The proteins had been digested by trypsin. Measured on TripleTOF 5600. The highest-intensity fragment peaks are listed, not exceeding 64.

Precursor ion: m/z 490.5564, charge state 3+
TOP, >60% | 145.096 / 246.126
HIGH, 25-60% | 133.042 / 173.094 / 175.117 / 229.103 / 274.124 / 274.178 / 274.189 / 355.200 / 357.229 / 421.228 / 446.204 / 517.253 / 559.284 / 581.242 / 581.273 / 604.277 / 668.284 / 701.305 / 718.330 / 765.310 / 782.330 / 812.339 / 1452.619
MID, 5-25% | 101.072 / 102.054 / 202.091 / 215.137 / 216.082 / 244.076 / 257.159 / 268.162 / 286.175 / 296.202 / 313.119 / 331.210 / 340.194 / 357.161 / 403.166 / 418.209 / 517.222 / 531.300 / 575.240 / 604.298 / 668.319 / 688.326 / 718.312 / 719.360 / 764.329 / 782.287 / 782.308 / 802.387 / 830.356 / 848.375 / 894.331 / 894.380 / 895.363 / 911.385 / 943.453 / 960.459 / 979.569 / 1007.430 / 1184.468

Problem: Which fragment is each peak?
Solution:
175.117 → y1
274.189 → y2
421.228 → y3
581.242 → y4
668.284 → y5
782.330 → y6
911.385 → y7
1184.468 → y9
173.094 → b2
286.175 → b3
446.204 → b4
559.284 → b5
688.326 → b6
802.387 → b7
257.159 → y2-NH3
517.253 → y4-CH4SO
718.330 → y6-CH4SO
764.329 → y6-H2O
765.310 → y6-NH3
894.331 → y7-NH3
960.459 → y8-CH4SO
1007.430 → y8-NH3
268.162 → b3-H2O
145.096 → a2
418.209 → a4
403.166 → int. C[Carbamidomethyl]IE
102.054 → imm. E
133.042 → imm. C(cam)

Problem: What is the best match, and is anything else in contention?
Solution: TAIC[Carbamidomethyl]IENSC[Carbamidomethyl]M[Oxidation]VR
Reliability: confident, 99%

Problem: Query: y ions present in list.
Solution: y1, y2, y3, y4, y5, y6, y7 and y9.

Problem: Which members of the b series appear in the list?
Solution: b2, b3, b4, b5, b6 and b7.

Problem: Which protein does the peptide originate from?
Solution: Periostin (Postn, Q62009), residues 466 to 477.

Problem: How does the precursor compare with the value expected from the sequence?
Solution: Theoretical m/z = 490.5564, thus error = +0.1 ppm.